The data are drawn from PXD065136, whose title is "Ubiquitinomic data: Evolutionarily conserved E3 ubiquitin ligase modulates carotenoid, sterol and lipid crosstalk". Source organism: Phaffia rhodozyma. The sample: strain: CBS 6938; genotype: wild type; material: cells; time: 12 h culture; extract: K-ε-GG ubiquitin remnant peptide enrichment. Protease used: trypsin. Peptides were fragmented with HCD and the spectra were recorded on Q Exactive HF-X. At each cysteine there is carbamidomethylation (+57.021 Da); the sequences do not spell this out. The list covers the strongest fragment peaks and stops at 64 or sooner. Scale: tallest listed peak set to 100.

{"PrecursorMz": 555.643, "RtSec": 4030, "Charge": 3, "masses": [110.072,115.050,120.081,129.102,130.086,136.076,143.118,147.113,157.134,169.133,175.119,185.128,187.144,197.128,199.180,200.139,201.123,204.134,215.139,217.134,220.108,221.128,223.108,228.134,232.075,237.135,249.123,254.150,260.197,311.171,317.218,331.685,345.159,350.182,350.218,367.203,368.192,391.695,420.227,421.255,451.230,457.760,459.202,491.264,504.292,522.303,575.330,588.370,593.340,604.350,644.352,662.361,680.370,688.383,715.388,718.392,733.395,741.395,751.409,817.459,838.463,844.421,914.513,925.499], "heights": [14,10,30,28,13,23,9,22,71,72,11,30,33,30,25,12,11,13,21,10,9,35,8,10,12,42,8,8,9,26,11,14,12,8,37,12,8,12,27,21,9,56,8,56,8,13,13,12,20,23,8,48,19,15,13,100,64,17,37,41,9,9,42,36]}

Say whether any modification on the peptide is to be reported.
Modifications to report: none.

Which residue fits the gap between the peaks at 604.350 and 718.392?
The match is asparagine (N): gap 114.042, residue mass 114.043.

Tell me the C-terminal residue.
K, that is, lysine.

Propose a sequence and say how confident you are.
VHIATASAPVNIACIK
Estimated probability: 99%
Other candidates: nothing close

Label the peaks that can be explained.
m/z 147.11: y1 +K
m/z 260.20: y2 +I
m/z 420.23: y3 +C
m/z 491.26: y4 +A
m/z 604.35: y5 +I
m/z 718.39: y6 +N
m/z 817.46: y7 +V
m/z 914.51: y8 +P
m/z 457.76: y8²⁺
m/z 237.14: b2 +VH
m/z 350.22: b3 +I
m/z 421.26: b4 +A
m/z 522.30: b5 +T
m/z 593.34: b6 +A
m/z 680.37: b7 +S
m/z 751.41: b8 +A
m/z 129.10: y1-H2O
m/z 130.09: y1-NH3
m/z 504.29: b5-H2O
m/z 575.33: b6-H2O
m/z 662.36: b7-H2O
m/z 331.69: b7-H2O²⁺
m/z 733.40: b8-H2O
m/z 367.20: b8-H2O²⁺
m/z 169.13: internal PV-CO
m/z 197.13: internal PV
m/z 200.14: internal NI-CO
m/z 228.13: internal NI
m/z 232.08: internal AC
m/z 311.17: internal PVN
m/z 345.16: internal IAC
m/z 459.20: internal NIAC
m/z 110.07: imm H
Looks chimeric with: ALSSYSLALGK, 2+, precursor 555.31. Ions: b2 185.13, y2 204.13, y3 317.22, y6 588.37, y8 838.46, y9 925.50